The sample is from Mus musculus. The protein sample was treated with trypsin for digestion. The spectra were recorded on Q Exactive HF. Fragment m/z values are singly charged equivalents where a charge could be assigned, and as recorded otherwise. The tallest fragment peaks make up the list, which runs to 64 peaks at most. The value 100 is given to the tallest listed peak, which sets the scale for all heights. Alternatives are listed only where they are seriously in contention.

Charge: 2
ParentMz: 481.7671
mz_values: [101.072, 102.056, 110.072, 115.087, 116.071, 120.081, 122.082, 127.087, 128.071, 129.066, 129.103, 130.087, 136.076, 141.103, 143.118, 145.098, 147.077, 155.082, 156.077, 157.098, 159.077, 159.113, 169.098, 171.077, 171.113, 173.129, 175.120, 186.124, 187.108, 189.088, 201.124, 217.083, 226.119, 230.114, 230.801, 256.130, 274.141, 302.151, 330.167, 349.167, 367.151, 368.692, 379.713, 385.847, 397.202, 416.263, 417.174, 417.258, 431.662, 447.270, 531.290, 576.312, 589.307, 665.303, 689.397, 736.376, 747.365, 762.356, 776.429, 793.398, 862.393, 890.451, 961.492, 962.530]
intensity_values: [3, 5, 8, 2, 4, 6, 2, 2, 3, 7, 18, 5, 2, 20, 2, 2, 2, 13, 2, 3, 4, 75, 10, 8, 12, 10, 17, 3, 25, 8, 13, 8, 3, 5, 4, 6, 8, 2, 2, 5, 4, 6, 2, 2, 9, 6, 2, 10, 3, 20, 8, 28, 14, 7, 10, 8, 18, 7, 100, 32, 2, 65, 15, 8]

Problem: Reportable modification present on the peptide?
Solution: None.

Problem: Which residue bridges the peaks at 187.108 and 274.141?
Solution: Spacing 87.033 -> serine (S), residue mass 87.032.

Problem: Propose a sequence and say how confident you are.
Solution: SVSLEGSKR
Chance of being right: 0.98

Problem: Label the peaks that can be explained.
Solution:
175.120 y(1)
447.270 y(4)
576.312 y(5)
689.397 y(6)
776.429 y(7)
187.108 b(2)
274.141 b(3)
379.713 y(7)-H2O++
169.098 b(2)-H2O
256.130 b(3)-H2O
159.113 a(2)
962.530 precursor
173.129 internal SL-CO
201.124 internal SL
330.167 internal SLE
102.056 imm. E

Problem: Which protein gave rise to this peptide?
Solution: Holliday junction recognition protein (Hjurp, Q6PG16), residues 342 to 350.

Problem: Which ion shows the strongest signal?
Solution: Assignment for m/z 776.429: y(7), i.e. the last 7 residues (SLEGSKR), charge 1+.

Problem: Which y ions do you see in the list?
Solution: y1, y4, y5, y6 and y7.